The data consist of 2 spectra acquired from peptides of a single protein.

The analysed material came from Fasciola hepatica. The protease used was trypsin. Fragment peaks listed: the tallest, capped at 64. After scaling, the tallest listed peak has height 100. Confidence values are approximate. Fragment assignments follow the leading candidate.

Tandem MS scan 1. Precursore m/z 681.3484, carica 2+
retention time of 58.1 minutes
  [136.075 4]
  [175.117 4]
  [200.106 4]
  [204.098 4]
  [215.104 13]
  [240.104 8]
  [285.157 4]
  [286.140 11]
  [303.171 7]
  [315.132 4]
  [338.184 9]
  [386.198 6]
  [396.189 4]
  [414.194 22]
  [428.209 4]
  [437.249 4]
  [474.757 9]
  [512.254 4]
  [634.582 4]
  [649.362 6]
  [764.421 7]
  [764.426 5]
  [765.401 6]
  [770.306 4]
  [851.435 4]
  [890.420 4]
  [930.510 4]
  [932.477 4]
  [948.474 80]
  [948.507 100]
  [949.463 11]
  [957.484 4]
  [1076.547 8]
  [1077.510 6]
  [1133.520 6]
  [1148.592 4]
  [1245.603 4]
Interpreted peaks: 136.075 is Y immonium | 175.117 is y1 | 215.104 is b2 | 286.140 is b3 | 315.132 is int DAQ | 338.184 is y2 | 396.189 is b4-H2O | 414.194 is b4 | 437.249 is y3 | 474.757 is y8²⁺ | 512.254 is int PSPMV | 764.421 is y6 | 851.435 is y7 | 948.507 is y8 | 1076.547 is y9 | 1245.603 is y11-NH3
Best candidate: VDAQPSPMVVYR - 99%

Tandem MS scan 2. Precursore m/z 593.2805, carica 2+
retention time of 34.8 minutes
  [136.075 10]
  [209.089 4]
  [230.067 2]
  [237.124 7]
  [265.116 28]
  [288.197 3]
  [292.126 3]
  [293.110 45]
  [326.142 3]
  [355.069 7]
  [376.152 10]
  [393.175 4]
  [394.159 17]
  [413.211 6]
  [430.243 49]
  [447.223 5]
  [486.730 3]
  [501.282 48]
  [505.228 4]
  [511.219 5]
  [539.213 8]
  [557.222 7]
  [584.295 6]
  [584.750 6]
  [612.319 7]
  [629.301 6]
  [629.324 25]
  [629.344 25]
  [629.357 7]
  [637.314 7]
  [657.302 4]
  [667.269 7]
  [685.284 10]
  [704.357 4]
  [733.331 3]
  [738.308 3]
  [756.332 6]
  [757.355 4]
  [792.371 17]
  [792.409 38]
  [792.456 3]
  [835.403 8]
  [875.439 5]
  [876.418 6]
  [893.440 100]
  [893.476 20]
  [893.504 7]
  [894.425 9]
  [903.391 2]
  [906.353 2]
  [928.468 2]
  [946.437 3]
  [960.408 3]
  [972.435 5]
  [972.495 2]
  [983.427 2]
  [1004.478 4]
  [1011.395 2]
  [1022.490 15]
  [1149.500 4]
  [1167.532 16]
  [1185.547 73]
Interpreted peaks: 136.075 is Y immonium | 265.116 is a2 | 293.110 is b2 | 376.152 is b3-H2O | 393.175 is int TYQ | 394.159 is b3 | 413.211 is y4-NH3 | 430.243 is y4 | 447.223 is y8²⁺ | 501.282 is y5 | 539.213 is b4-H2O | 557.222 is b4 | 612.319 is y6-NH3 | 629.344 is y6 | 667.269 is b5-H2O | 685.284 is b5 | 738.308 is b6-H2O | 756.332 is b6 | 792.409 is y7 | 875.439 is y8-H2O | 876.418 is y8-NH3 | 893.440 is y8 | 1004.478 is y9-H2O | 1022.490 is y9 | 1185.547 is precursor
Best candidate: YETYQAPSAR - 99%

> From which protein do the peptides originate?
Trematode PH-like domain-containing protein (D915_000506, A0A2H1CY76).

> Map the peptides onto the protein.
VDAQPSPMVVYR (197-208), YETYQAPSAR (221-230).

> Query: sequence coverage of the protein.
7% of the protein: 22 of 297 residues.